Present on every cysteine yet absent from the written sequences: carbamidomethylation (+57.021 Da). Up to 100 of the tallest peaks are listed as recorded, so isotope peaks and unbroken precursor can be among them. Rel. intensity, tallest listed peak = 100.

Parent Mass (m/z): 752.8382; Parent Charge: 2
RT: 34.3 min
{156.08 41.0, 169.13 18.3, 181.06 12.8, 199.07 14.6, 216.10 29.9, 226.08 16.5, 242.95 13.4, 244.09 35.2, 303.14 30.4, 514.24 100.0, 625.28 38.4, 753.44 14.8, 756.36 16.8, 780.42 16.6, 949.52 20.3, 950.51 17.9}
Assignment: NEYDNLLEPNFH
ID confidence: very likely
Chemical formula: C67H93N17O23; Intensity explained: 71%; Peptide ends: one end was not made by the enzyme; Residues the ladder does not order: N1-E2, Y3-L6, L7-E8, P9-N10
Marked peaks:
* 514.24 = y4
* 156.08 = y1
* 625.28 = y5-H2O
* 244.09 = b2
* 303.14 = y2
* 216.10 = a2
* 756.36 = y6
* 226.08 = b2-H2O

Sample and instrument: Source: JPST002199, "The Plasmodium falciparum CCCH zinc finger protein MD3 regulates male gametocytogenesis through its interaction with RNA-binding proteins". Proteins were subjected to digestion with trypsin. Precursors were fragmented using HCD.